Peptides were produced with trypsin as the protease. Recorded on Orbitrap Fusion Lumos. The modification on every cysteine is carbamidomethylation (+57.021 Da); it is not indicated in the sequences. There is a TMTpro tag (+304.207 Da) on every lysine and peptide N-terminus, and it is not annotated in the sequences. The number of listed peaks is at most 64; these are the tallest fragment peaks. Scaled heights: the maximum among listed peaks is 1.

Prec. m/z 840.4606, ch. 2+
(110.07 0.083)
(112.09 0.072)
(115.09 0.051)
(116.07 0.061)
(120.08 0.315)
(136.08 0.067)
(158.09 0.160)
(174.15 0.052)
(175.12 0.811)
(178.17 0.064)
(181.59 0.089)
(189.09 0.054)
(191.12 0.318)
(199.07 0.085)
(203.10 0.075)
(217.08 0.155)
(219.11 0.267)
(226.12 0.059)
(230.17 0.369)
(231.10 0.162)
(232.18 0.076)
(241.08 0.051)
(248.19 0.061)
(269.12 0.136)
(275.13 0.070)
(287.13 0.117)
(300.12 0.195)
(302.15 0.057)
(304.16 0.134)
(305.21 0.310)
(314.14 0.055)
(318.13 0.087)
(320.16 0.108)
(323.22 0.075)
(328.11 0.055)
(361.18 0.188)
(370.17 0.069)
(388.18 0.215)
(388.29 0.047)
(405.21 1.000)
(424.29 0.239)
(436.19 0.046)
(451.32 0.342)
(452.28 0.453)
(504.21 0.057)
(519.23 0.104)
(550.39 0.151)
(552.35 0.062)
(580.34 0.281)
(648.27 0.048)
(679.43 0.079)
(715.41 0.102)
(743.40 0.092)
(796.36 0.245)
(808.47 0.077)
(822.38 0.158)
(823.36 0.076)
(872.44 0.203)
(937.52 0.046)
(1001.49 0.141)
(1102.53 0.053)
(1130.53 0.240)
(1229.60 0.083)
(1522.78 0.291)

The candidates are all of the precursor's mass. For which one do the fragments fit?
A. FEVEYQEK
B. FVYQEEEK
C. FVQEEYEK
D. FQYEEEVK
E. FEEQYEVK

Option: D; peptide: FQYEEEVK.

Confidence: near certain, 99%
Fragment assignments: 452.28: b1; 451.32: y1; 120.08: immonium F; 305.21: cleaved tag; 580.34: b2; 1130.53: b6; 424.29: a1; 872.44: b4; 550.39: y2; 1001.49: b5; 715.41: a3; 743.40: b3; 1229.60: b7; 679.43: y3; 808.47: y4; 136.08: immonium Y; 552.35: a2; 1102.53: a6; 937.52: y5